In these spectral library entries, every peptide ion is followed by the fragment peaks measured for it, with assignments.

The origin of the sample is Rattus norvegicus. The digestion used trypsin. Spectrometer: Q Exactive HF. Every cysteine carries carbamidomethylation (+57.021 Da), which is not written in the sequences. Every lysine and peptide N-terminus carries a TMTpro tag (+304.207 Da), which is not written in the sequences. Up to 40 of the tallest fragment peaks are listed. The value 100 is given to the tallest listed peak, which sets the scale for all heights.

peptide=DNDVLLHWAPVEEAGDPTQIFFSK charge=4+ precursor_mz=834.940
110.071 | 11 "imm(H)"; 120.081 | 18 "imm(F)"; 136.076 | 24; 171.113 | 5 "internal PT-CO"
181.097 | 6 "internal PT-H2O"; 199.108 | 5 "internal PT"; 216.134 | 6; 309.156 | 7 "internal PTQ-H2O"
327.166 | 13 "internal PTQ"; 451.320 | 22 "y1+"; 496.244 | 9; 538.352 | 33 "y2+"
649.310 | 5 "b3+"; 685.421 | 35 "y3+"; 698.299 | 14; 748.380 | 7 "b4+"
769.337 | 5; 791.400 | 5; 832.490 | 44 "y4+"; 861.464 | 10 "b5+"
862.436 | 13; 945.573 | 10 "y5+"; 974.549 | 24 "b6+"; 991.481 | 29
1111.608 | 30 "b7+"; 1154.544 | 21; 1252.609 | 7; 1269.690 | 5 "a8+"
1297.688 | 24 "b8+"; 1368.725 | 65 "b9+"; 1564.845 | 19 "b11+"; 1668.891 | 10
1693.887 | 23 "b12+"; 1822.930 | 24 "b13+"; 1893.967 | 13 "b14+"; 1950.986 | 10 "b15+"
2048.009 | 7 "b16-H2O+"; 2066.016 | 100 "b16+"; 2246.106 | 8 "b18-H2O+"; 2392.176 | 5 "b19+"
How sure: 99%